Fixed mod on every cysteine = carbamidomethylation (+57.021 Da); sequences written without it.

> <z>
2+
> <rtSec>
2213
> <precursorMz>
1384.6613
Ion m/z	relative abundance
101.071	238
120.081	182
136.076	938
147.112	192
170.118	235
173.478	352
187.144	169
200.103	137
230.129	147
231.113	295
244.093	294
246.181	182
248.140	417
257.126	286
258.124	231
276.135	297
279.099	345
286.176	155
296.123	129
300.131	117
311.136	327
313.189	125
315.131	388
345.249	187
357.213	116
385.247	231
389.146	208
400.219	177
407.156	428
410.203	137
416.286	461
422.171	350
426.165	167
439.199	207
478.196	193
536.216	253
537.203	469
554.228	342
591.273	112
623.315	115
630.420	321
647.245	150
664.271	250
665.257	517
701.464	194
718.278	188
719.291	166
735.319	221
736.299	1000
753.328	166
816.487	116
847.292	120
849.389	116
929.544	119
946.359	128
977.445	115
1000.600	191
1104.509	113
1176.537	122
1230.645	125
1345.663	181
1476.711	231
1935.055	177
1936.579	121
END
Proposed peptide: QFYDQALQQAVMDDDANNAK(hib)AVVK (high, 90%)
Calculated mass: 2767.3123 Da | Share of listed intensity explained: 77% | Backbone bonds with an ion: 14 of 23 | Organism: Mus musculus | Residues the ladder does not order: Q1-F2, Q5-A6, L7-V11, D14-A16
Annotated peaks: a1 at 101.071, Imm-F at 120.081, Imm-Y at 136.076, y1 at 147.112, int. QA at 200.103, int. DQ at 244.093, y2 at 246.181, a2 at 248.140, int. QQ at 257.126, b2-H2O at 258.124, b2 at 276.135, int. YD at 279.099, int. AK(hib) at 286.176, int. ANN at 300.131, int. QAL at 313.189, int. DQA at 315.131, y3 at 345.249, int. AK(hib)A at 357.213, int. K(hib)AV at 385.247, int. NAK(hib) at 400.219, int. YDQ at 407.156, y4 at 416.286, b3-NH3 at 422.171, int. FYD at 426.165, b3 at 439.199, int. YDQA at 478.196, b4-H2O at 536.216, b4-NH3 at 537.203, b4 at 554.228, y5 at 630.420, b5-H2O at 664.271, b5-NH3 at 665.257, y6 at 701.464, b6-H2O at 735.319, b6-NH3 at 736.299, b6 at 753.328, b7-NH3 at 849.389, y8 at 929.544, b8-NH3 at 977.445, b9-H2O at 1104.509, b10-NH3 at 1176.537, y11 at 1230.645, y12 at 1345.663, y13 at 1476.711

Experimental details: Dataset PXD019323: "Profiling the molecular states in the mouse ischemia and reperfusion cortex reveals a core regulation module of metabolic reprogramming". The sample was obtained from Mus musculus. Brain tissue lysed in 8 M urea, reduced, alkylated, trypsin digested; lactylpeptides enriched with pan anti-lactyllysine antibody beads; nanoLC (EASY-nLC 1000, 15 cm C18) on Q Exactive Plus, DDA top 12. The peptides come from proteins digested with trypsin. The instrument in this experiment was Q Exactive Plus; ions were fragmented by HCD.